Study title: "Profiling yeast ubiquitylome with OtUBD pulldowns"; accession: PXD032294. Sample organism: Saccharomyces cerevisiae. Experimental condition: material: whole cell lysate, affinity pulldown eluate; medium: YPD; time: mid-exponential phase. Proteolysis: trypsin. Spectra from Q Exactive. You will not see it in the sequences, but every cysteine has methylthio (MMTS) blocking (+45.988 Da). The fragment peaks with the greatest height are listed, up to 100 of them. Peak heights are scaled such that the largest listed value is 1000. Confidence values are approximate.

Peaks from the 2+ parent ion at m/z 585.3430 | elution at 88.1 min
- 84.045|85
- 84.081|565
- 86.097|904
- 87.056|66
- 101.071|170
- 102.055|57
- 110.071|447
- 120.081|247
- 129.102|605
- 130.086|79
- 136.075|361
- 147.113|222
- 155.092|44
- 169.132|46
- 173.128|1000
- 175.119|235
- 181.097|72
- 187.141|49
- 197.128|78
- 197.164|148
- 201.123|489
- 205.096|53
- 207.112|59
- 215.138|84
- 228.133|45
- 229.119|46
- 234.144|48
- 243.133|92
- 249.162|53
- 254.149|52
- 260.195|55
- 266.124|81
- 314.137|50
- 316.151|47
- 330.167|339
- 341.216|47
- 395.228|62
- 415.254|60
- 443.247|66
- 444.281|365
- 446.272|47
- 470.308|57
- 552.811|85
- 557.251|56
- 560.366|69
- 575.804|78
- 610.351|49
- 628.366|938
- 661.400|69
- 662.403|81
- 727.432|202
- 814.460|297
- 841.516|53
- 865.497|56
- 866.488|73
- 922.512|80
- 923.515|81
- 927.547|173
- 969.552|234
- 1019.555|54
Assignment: TVEIVPSPISK
P(correct): 0.99
PTMs: none
Elemental formula: C53H92N12O17
Calculated monoisotopic mass: 1168.6703 Da
Precursor mass error: +0.9 ppm
Bond coverage: 7 of 10
Source protein: Ubiquitin carboxyl-terminal hydrolase 3 (UBP3, Q01477)
Species: Saccharomyces cerevisiae
Measured neutral mass: 1168.671 Da
Residues whose order the peaks leave open: T1-V2, P6-S7, P8-I9
Peaks accounted for:
E-H2O immonium: 84.05
K-NH3 immonium: 84.08
L/I immonium: 86.10
E immonium: 102.06
y1-H2O: 129.10
y1-NH3: 130.09
y1: 147.11
VP-CO internal: 169.13
a2: 173.13
VP internal: 197.13
b2: 201.12
EI-CO internal: 215.14
VE internal: 229.12
y2: 234.14
EI internal: 243.13
b3: 330.17
PSPI internal: 395.23
a4: 415.25
b4: 443.25
y4: 444.28
y6-H2O: 610.35
y6: 628.37
y7: 727.43
y9: 969.55